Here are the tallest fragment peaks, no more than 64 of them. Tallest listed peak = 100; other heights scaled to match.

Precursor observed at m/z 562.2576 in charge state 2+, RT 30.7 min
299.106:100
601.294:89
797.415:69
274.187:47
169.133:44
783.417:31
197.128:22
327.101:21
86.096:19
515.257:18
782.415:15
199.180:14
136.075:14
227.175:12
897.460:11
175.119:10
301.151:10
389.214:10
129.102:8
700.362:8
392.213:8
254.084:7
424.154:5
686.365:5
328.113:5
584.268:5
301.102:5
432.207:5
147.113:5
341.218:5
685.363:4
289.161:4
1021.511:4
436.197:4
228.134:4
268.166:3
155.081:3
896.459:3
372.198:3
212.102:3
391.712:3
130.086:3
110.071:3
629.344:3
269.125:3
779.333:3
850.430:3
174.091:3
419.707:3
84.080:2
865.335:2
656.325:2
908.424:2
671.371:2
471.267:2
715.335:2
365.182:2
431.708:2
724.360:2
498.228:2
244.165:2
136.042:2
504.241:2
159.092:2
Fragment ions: y1 (175.119); y2 (274.187); y3 (389.214); y4 (504.241); y5 (601.294); y5^2+ (301.151); y6 (700.362); y7 (797.415); b2 (327.101); b3 (424.154); y5-NH3 (584.268); a1 (136.042); a2 (299.106); PV-CO internal (169.133); PV internal (197.128); PDD internal (328.113); imm. Y (136.075)
Candidates:
* M[Dioxidation]YPVPDDVR [good]
Calculated mass: 1122.5016 Da
Precursor mass error: -0.8 ppm
Bonds covered: 7 of 8
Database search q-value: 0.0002
Measured neutral mass: 1122.501 Da
Stretches of unproven order: M1-Y2

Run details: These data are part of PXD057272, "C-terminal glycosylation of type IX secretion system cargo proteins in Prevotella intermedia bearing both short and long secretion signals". The sample under study is from Prevotella intermedia ATCC 25611 = DSM 20706. Conditions of this sample: strain: ATCC 25611; medium: brain-heart infusion and tryptic soy broth with hemin, vitamin K and cysteine; time: 24 h growth. Enzyme used for proteolysis: trypsin. Acquired on Orbitrap Fusion Lumos.